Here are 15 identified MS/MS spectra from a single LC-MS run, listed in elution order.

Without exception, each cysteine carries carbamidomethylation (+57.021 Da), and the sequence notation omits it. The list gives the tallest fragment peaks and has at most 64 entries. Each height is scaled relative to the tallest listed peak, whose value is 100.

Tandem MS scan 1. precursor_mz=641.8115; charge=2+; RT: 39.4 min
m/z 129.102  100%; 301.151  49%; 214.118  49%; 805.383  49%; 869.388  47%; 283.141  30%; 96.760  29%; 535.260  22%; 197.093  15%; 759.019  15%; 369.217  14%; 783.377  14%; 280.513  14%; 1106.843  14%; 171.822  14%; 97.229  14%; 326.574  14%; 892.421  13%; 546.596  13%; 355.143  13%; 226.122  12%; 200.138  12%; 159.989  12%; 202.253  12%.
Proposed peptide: VNSIAM[+15.9949]DTCKK
Estimated probability: 0.90
Calculated monoisotopic mass: 1281.6057 Da | Matched intensity: 61% | Observed mass: 1281.608 Da
Explained peaks: y1-H2O+ (129.102) | b2-NH3+ (197.093) | b2+ (214.118) | b3-H2O+ (283.141) | b3+ (301.151) | y9++ (535.260) | y7-CH4SO+ (805.383) | y7+ (869.388)

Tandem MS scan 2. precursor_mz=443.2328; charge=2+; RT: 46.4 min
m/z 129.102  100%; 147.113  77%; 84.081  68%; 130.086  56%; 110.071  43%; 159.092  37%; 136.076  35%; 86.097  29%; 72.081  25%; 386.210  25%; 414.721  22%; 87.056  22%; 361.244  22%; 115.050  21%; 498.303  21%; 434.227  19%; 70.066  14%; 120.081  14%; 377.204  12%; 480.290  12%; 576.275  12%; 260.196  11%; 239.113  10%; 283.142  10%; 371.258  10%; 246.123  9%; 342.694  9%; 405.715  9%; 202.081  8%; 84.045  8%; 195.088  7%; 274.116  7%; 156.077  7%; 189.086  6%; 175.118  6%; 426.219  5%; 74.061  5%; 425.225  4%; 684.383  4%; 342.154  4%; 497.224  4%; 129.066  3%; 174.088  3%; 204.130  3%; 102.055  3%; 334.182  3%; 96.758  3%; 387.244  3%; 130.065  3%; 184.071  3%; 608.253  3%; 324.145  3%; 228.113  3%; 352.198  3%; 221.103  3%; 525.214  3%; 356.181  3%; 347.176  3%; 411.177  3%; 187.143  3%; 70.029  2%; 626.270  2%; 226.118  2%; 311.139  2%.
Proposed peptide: GGSWHTIK
Estimated probability: 0.99
Calculated monoisotopic mass: 884.4505 Da | Matched intensity: 77% | Observed mass: 884.451 Da
Explained peaks: Imm-T (74.061) | Imm-K-NH3 (84.081) | Imm-L/I (86.097) | a2+ (87.056) | Imm-H (110.071) | b2+ (115.050) | y1-H2O+ (129.102) | y1-NH3+ (130.086) | y1+ (147.113) | Imm-W (159.092) | a3+ (174.088) | b3-H2O+ (184.071) | b3+ (202.081) | HT-H2O internal (221.103) | HT internal (239.113) | SW-CO internal (246.123) | y2+ (260.196) | SW internal (274.116) | WH internal (324.145) | y5-NH3++ (334.182) | y5++ (342.694) | HTI internal (352.198) | y3+ (361.244) | y6-H2O++ (377.204) | y6++ (386.210) | y7-H2O++ (405.715) | SWH internal (411.177) | y7++ (414.721) | parent-H2O++ (434.227) | y4-H2O+ (480.290) | a5+ (497.224) | y4+ (498.303) | b5+ (525.214) | b6-H2O+ (608.253) | b6+ (626.270) | y5+ (684.383)

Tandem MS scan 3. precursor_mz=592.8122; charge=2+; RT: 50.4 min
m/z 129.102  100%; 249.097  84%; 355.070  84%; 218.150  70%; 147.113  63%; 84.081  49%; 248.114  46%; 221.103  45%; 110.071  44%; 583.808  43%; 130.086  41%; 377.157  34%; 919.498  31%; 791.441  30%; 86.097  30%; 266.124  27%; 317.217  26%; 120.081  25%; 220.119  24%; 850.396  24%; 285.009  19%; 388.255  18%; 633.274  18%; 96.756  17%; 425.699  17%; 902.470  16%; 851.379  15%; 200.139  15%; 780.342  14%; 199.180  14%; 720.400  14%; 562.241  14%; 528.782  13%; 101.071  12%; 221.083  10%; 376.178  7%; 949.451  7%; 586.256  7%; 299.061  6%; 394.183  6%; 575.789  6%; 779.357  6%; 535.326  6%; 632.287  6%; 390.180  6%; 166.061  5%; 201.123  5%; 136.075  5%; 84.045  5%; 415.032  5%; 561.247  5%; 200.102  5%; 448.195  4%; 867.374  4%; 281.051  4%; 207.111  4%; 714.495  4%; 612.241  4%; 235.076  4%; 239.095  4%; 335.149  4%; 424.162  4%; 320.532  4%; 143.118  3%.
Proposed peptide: QHQANAFAVAK
Estimated probability: 0.99
Calculated monoisotopic mass: 1183.6098 Da | Matched intensity: 74% | Observed mass: 1183.610 Da
Explained peaks: Imm-Q-NH3 (84.045) | Imm-K-NH3 (84.081) | a1+ (101.071) | Imm-H (110.071) | Imm-F (120.081) | y1-H2O+ (129.102) | y1-NH3+ (130.086) | y1+ (147.113) | QA internal (200.102) | y2-H2O+ (200.139) | y2-NH3+ (201.123) | y2+ (218.150) | b2-H2O+ (248.114) | b2-NH3+ (249.097) | b2+ (266.124) | y3+ (317.217) | b3-NH3+ (377.157) | y4+ (388.255) | b7-H2O++ (390.180) | b3+ (394.183) | b8-H2O++ (425.699) | b4-NH3+ (448.195) | y10++ (528.782) | y5+ (535.326) | b5-H2O+ (561.247) | b5-NH3+ (562.241) | parent-H2O++ (583.808) | b6-H2O+ (632.287) | b6-NH3+ (633.274) | y7+ (720.400) | b7-H2O+ (779.357) | b7-NH3+ (780.342) | y8+ (791.441) | b8-H2O+ (850.396) | b8-NH3+ (851.379) | y9-NH3+ (902.470) | y9+ (919.498)

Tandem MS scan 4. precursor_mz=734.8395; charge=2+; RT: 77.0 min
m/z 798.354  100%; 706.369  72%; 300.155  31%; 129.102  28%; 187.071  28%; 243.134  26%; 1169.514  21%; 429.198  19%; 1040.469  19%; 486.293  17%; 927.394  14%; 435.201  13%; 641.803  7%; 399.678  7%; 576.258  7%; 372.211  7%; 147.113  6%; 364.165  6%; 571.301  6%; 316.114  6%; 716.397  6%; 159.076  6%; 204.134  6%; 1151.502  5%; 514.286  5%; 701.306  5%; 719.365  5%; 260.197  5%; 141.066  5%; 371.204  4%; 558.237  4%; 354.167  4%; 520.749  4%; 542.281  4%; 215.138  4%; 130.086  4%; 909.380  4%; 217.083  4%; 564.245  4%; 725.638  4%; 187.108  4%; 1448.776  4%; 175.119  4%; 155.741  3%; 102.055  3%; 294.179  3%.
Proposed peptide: GEIELEPHEACGK
Estimated probability: 0.99
Calculated monoisotopic mass: 1467.6664 Da | Matched intensity: 71% | Observed mass: 1467.664 Da
Explained peaks: Imm-E (102.055) | y1-H2O+ (129.102) | y1-NH3+ (130.086) | y1+ (147.113) | a2+ (159.076) | b2+ (187.071) | y2-NH3+ (187.108) | y2+ (204.134) | EI-CO internal (215.138) | EI internal (243.134) | b3+ (300.155) | y3+ (364.165) | y7++ (399.678) | b4+ (429.198) | y4+ (435.201) | a5+ (514.286) | y9++ (520.749) | b5+ (542.281) | y5+ (564.245) | y10-H2O++ (576.258) | y11++ (641.803) | y6+ (701.306) | y7+ (798.354) | y8-H2O+ (909.380) | y8+ (927.394) | y9+ (1040.469) | y10-H2O+ (1151.502) | y10+ (1169.514)

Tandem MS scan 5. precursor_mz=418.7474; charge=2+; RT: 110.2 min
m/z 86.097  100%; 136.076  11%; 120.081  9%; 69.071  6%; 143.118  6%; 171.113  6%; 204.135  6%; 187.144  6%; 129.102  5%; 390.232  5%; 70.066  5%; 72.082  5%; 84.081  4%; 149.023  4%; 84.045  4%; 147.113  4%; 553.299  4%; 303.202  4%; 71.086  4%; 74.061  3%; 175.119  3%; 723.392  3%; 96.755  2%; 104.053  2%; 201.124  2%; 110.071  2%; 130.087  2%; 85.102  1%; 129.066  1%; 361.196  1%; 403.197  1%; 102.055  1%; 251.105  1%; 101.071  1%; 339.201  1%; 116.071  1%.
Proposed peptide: IGIYSVGK
Estimated probability: 0.99
Calculated monoisotopic mass: 835.4804 Da | Matched intensity: 73% | Observed mass: 835.480 Da
Explained peaks: Imm-V (72.082) | Imm-K-NH3 (84.081) | Imm-L/I (86.097) | y1-H2O+ (129.102) | y1-NH3+ (130.087) | Imm-Y (136.076) | a2+ (143.118) | y1+ (147.113) | b2+ (171.113) | y2+ (204.135) | YS internal (251.105) | y3+ (303.202) | y4+ (390.232) | y5+ (553.299) | y7+ (723.392)

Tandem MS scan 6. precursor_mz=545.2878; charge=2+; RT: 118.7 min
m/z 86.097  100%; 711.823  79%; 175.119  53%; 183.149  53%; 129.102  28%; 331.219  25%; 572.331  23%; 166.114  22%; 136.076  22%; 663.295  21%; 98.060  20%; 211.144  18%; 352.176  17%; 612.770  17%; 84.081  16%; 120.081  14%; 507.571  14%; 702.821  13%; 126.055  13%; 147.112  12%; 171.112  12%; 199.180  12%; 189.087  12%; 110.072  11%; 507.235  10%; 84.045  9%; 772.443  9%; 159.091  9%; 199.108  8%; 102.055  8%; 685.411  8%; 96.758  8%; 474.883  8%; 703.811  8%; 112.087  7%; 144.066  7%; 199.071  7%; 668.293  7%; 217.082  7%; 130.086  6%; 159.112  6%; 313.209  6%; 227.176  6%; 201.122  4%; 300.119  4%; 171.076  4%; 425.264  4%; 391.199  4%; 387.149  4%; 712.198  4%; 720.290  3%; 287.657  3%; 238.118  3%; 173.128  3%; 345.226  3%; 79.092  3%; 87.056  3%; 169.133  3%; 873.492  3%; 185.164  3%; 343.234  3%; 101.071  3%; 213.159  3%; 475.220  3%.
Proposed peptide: DTTSIFIHR
Estimated probability: 0.99
Calculated monoisotopic mass: 1088.5615 Da | Matched intensity: 31% | Observed mass: 1088.561 Da
Explained peaks: Imm-L/I (86.097) | Imm-H (110.072) | Imm-R-NH3 (112.087) | Imm-F (120.081) | y1+ (175.119) | a2+ (189.087) | b2-H2O+ (199.071) | b2+ (217.082) | b3-H2O+ (300.119) | b4-H2O+ (387.149) | y3+ (425.264) | y4+ (572.331) | y5+ (685.411) | y6+ (772.443) | y7+ (873.492)

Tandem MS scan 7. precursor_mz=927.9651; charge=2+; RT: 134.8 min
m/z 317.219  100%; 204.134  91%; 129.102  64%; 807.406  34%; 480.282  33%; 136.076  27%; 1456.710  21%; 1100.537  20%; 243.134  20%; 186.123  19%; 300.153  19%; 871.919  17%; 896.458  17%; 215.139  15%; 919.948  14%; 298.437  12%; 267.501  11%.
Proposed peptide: IEGVNNKNETEFYLGK
Estimated probability: 0.90
Calculated monoisotopic mass: 1853.9159 Da | Matched intensity: 80% | Observed mass: 1853.916 Da
Explained peaks: y1-H2O+ (129.102) | Imm-Y (136.076) | y2-H2O+ (186.123) | y2+ (204.134) | a2+ (215.139) | b2+ (243.134) | b3+ (300.153) | y3+ (317.219) | y4+ (480.282) | y9+ (1100.537) | y12+ (1456.710)

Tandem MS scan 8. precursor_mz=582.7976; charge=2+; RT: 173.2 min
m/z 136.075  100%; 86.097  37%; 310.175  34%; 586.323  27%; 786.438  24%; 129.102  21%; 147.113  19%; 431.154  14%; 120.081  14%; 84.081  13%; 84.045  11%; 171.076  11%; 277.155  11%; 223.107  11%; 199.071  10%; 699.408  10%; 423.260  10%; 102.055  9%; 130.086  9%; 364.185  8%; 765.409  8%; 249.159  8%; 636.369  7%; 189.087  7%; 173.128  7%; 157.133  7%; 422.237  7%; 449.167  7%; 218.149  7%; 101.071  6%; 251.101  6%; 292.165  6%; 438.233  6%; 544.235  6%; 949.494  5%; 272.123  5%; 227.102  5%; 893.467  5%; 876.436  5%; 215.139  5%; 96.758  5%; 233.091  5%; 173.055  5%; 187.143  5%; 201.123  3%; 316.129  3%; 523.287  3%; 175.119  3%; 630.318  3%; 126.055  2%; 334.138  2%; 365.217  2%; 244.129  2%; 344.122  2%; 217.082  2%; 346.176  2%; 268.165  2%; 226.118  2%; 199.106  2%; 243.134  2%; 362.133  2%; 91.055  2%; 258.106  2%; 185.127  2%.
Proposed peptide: DGVQEITGFAK
Estimated probability: 0.99
Calculated monoisotopic mass: 1163.5823 Da | Matched intensity: 40% | Observed mass: 1163.581 Da
Explained peaks: Imm-E-H2O (84.045) | Imm-K-NH3 (84.081) | Imm-L/I (86.097) | Imm-Q (101.071) | Imm-E (102.055) | Imm-F (120.081) | y1-H2O+ (129.102) | y1-NH3+ (130.086) | y1+ (147.113) | b2+ (173.055) | y2-NH3+ (201.123) | y2+ (218.149) | a3+ (244.129) | b3+ (272.123) | y6-NH3++ (310.175) | y3+ (365.217) | y4+ (422.237) | y8-H2O++ (438.233) | y5+ (523.287) | y6+ (636.369) | y7+ (765.409) | y8-NH3+ (876.436) | y8+ (893.467)
Probable second peptide in the scan: ESYSIYIYK [z=2] - b2+ (217.082) | y3+ (423.260) | y4+ (586.323) | y5+ (699.408) | y6+ (786.438) | y7+ (949.494)

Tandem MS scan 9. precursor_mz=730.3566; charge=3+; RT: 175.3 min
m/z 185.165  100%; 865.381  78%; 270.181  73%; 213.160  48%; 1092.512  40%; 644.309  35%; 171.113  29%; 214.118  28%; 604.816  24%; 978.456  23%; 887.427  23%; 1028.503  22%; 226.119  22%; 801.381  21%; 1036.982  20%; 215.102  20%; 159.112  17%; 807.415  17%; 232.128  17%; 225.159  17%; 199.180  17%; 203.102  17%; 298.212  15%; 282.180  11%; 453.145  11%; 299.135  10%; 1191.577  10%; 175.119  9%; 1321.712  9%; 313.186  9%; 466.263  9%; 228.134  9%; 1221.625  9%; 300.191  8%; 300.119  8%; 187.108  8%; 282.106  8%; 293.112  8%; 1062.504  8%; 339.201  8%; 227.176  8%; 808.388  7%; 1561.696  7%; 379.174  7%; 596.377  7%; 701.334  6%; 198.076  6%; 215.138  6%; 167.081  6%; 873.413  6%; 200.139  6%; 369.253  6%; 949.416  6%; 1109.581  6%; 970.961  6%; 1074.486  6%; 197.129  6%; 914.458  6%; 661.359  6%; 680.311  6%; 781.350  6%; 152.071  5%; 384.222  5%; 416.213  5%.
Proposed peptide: IVSVSDDKNIHIYECPSNV
Estimated probability: 0.90
Calculated monoisotopic mass: 2188.0470 Da | Matched intensity: 34% | Observed mass: 2188.048 Da
Explained peaks: a2+ (185.165) | b2+ (213.160) | y2-H2O+ (214.118) | y2-NH3+ (215.102) | y2+ (232.128) | b3-H2O+ (282.180) | PSN internal (299.135) | b3+ (300.191) | y4+ (416.213) | YEC internal (453.145) | b11++ (604.816) | b12++ (661.359) | b14++ (807.415) | b15++ (887.427) | b17-NH3++ (970.961) | b12+ (1321.712)
Probable second peptide in the scan: GIVVNIGDNTVM[+15.9949]GR [z=2] - b2+ (171.113) | y1+ (175.119) | b3+ (270.181) | b4+ (369.253) | y3+ (379.174) | b6+ (596.377) | y8+ (865.381) | y10+ (1092.512) | y11+ (1191.577)

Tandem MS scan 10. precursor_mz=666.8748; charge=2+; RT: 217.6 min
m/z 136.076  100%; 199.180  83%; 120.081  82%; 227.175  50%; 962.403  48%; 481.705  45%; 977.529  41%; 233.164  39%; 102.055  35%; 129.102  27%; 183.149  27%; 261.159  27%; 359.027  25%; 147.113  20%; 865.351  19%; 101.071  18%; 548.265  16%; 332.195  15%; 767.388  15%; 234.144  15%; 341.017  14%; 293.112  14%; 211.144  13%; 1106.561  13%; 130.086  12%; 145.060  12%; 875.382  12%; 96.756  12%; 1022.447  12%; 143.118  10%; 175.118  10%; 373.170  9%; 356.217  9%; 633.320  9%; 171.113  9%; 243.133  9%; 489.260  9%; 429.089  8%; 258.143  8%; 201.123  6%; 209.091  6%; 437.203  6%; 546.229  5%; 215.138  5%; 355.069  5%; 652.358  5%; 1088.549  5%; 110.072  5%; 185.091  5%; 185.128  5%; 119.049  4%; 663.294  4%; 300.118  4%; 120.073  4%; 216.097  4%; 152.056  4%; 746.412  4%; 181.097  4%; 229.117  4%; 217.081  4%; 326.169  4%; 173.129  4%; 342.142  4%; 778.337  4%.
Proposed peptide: LLEPIDYTLQK
Estimated probability: 0.99
Calculated monoisotopic mass: 1331.7337 Da | Matched intensity: 43% | Observed mass: 1331.735 Da
Explained peaks: Imm-Q (101.071) | Imm-E (102.055) | y1-H2O+ (129.102) | y1-NH3+ (130.086) | Imm-Y (136.076) | y1+ (147.113) | a2+ (199.180) | b2+ (227.175) | y2-NH3+ (258.143) | PID internal (326.169) | b3+ (356.217) | y8++ (489.260) | y5+ (652.358) | y6+ (767.388) | y8+ (977.529) | y9-H2O+ (1088.549) | y9+ (1106.561)
Probable second peptide in the scan: FIAVSDIYEPSDDGQESK [z=3] - y2+ (234.144) | b2+ (261.159) | b3+ (332.195) | y5+ (548.265) | b6+ (633.320) | y6+ (663.294) | y8+ (865.351) | y9+ (962.403)

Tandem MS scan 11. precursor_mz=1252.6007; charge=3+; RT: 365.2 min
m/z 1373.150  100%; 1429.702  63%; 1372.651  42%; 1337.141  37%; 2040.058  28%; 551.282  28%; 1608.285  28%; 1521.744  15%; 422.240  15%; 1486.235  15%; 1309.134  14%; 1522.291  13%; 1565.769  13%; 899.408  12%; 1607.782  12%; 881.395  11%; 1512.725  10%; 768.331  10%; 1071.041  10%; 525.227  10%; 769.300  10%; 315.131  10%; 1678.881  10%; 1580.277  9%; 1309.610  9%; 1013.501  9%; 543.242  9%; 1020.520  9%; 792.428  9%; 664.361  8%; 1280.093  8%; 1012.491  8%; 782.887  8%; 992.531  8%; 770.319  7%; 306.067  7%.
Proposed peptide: EVANEGDALIAGGMCQTPTYLSGGNKETVQIEFQK
Estimated probability: 0.90
Calculated monoisotopic mass: 3754.7818 Da | Matched intensity: 60% | Observed mass: 3754.780 Da
Explained peaks: ANE internal (315.131) | y3+ (422.240) | b5-H2O+ (525.227) | b5+ (543.242) | y4+ (551.282) | y5+ (664.361) | b8-H2O+ (768.331) | b8-NH3+ (769.300) | y14++ (782.887) | y6+ (792.428) | b9-H2O+ (881.395) | b9+ (899.408) | y8+ (992.531) | b10+ (1012.491) | b10+ isotope (1013.501) | y22++ (1280.093) | b26-NH3++ (1309.610) | y24++ (1337.141) | y25++ (1372.651) | y25++ isotope (1373.150) | y28-NH3++ (1512.725)

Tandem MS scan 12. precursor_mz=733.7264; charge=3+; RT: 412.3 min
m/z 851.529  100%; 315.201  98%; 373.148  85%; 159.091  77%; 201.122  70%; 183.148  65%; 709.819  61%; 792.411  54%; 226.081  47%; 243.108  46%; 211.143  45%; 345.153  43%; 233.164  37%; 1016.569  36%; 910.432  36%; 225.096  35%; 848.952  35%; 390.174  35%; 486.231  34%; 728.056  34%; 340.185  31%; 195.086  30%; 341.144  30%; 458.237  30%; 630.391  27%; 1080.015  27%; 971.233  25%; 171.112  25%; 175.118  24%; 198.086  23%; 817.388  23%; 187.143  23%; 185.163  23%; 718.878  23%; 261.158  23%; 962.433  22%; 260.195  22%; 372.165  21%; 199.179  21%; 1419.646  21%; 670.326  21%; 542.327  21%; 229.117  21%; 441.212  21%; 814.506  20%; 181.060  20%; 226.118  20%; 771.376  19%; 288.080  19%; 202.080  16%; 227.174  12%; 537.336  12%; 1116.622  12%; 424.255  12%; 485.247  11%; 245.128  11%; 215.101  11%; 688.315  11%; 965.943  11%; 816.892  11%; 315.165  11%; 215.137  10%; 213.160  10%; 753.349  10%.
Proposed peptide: QNFLLFDMTTHPLVNLPAK
Estimated probability: 0.90
Calculated monoisotopic mass: 2198.1558 Da | Matched intensity: 52% | Observed mass: 2198.157 Da
Explained peaks: PL-CO internal (183.148) | LV-CO internal (185.163) | LL-CO internal (199.179) | y2-NH3+ (201.122) | PL internal (211.143) | LV internal (213.160) | b2-H2O+ (225.096) | b2-NH3+ (226.081) | LL internal (227.174) | FL-CO internal (233.164) | b2+ (243.108) | FL internal (261.158) | y3+ (315.201) | b3-H2O+ (372.165) | b3-NH3+ (373.148) | b3+ (390.174) | PLVN internal (424.255) | b4-H2O+ (485.247) | b4-NH3+ (486.231) | PLVNL internal (537.336) | y5+ (542.327) | y13++ (718.878) | b13-NH3++ (771.376) | y14++ (792.411) | y15++ (848.952) | y8+ (851.529)

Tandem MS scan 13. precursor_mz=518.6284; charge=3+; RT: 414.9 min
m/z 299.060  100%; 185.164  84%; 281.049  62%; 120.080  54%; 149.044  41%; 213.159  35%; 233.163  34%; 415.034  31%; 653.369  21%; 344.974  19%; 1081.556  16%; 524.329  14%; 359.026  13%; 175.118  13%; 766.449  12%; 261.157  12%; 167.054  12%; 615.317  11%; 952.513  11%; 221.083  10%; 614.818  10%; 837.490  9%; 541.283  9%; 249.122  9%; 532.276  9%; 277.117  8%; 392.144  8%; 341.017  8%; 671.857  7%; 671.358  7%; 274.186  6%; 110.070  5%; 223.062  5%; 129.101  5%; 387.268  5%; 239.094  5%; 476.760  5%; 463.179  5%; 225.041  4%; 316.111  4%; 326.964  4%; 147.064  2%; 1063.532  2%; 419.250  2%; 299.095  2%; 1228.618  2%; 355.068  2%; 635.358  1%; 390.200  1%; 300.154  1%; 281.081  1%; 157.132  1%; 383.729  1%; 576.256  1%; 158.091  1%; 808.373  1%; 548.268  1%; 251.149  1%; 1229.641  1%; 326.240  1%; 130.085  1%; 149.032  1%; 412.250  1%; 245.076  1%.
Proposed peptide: LVLFEDAIEHLVR
Estimated probability: 0.99
Calculated monoisotopic mass: 1552.8613 Da | Matched intensity: 57% | Observed mass: 1552.863 Da
Explained peaks: Imm-H (110.070) | Imm-F (120.080) | y1-NH3+ (158.091) | y1+ (175.118) | a2+ (185.164) | b2+ (213.159) | LF-CO internal (233.163) | ED internal (245.076) | FE-CO internal (249.122) | HL internal (251.149) | LF internal (261.157) | y2+ (274.186) | FE internal (277.117) | DAI internal (300.154) | EDA internal (316.111) | b3+ (326.240) | y6++ (383.729) | y3+ (387.268) | LFE internal (390.200) | FED internal (392.144) | y7++ (419.250) | FEDA internal (463.179) | y8++ (476.760) | y4+ (524.329) | y9-H2O++ (532.276) | y9++ (541.283) | y10++ (614.818) | y10++ isotope (615.317) | y5-H2O+ (635.358) | y5+ (653.369) | y11++ (671.358) | y11++ isotope (671.857) | y6+ (766.449) | y7+ (837.490) | y8+ (952.513) | y9-H2O+ (1063.532) | y9+ (1081.556) | y10+ (1228.618)

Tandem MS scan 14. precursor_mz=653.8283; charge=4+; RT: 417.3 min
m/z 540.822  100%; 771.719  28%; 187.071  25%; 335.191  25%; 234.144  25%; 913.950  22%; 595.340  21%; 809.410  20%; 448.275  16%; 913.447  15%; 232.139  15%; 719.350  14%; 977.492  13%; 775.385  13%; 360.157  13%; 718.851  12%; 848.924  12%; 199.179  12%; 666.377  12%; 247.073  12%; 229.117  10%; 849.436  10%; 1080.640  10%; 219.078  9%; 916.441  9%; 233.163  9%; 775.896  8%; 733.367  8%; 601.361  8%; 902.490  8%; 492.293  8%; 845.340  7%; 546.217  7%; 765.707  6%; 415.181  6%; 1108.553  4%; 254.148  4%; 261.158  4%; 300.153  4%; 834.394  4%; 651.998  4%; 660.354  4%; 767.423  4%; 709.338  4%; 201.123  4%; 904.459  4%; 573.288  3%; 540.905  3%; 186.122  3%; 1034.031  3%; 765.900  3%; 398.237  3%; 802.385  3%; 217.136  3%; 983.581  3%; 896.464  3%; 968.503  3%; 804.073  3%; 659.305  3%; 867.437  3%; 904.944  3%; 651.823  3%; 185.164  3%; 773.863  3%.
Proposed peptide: DAIDMLKEFLGRDPDETAFLTSK
Estimated probability: 0.99
Calculated monoisotopic mass: 2611.2840 Da | Matched intensity: 61% | Observed mass: 2611.284 Da
Explained peaks: b2+ (187.071) | ID-CO internal (201.123) | DM-CO internal (219.078) | ID internal (229.117) | FL-CO internal (233.163) | y2+ (234.144) | DM internal (247.073) | FL internal (261.158) | b3+ (300.153) | y3+ (335.191) | IDM internal (360.157) | b4+ (415.181) | y4+ (448.275) | b5+ (546.217) | y5+ (595.340) | y17+++ (651.998) | b6+ (659.305) | y6+ (666.377) | y13++ (718.851) | y13++ isotope (719.350) | y19+++ (733.367) | y7+ (767.423) | y20+++ (771.719) | y14++ (775.385) | y21+++ (809.410) | y15++ (848.924) | y8+ (896.464) | y16-NH3++ (904.944) | y16++ (913.447) | y16++ isotope (913.950) | b8+ (916.441) | y17-H2O++ (968.503) | y17++ (977.492) | y18++ (1034.031) | y10+ (1108.553)

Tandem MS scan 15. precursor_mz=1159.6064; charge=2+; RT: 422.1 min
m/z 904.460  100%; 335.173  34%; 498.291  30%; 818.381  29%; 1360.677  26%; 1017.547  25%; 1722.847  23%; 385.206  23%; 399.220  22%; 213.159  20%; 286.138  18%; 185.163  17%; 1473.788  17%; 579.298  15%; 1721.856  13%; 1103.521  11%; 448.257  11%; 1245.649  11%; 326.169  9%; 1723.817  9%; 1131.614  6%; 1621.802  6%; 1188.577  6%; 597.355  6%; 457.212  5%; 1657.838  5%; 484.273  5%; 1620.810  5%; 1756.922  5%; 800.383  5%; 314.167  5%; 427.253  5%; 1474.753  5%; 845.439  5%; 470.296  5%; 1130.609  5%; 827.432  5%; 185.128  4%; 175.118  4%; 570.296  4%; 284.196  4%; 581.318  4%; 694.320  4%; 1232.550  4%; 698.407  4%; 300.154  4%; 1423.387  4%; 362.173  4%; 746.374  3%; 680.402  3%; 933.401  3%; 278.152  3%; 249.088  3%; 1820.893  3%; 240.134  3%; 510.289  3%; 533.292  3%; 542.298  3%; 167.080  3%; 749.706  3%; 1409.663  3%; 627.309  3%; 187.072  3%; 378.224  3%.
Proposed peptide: IVVDAVTM[+15.9949]LDDLLPLDMIGMK
Estimated probability: 0.99
Calculated monoisotopic mass: 2317.1983 Da | Matched intensity: 73% | Observed mass: 2317.198 Da
Explained peaks: a2+ (185.163) | DA internal (187.072) | b2+ (213.159) | TM[+15.9949] internal (249.088) | y2+ (278.152) | VDA internal (286.138) | VVD internal (314.167) | PLD internal (326.169) | y3+ (335.173) | TM[+15.9949]L internal (362.173) | VVDA internal (385.206) | b4+ (427.253) | y4+ (448.257) | PLDM internal (457.212) | a5+ (470.296) | b5+ (498.291) | PLDMI internal (570.296) | y5+ (579.298) | b6+ (597.355) | b7-H2O+ (680.402) | y6+ (694.320) | b7+ (698.407) | b8-H2O+ (827.432) | b8+ (845.439) | y8+ (904.460) | y9+ (1017.547) | b11+ (1188.577) | y11+ (1245.649) | y12+ (1360.677) | y14+ (1620.810) | y14+ isotope (1621.802) | y15-CH4SO+ (1657.838) | y15+ (1721.856) | y15+ isotope (1722.847) | y16-CH4SO+ (1756.922) | y16+ (1820.893)

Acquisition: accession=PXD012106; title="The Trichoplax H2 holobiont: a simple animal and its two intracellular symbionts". Taxon: Trichoplax sp. H2. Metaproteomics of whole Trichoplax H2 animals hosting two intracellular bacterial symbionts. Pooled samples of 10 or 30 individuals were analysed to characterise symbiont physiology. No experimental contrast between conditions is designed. Sample details: material: whole animals. The digest was prepared with trypsin. The fragmentation method was HCD, and the measurements were made on Q Exactive.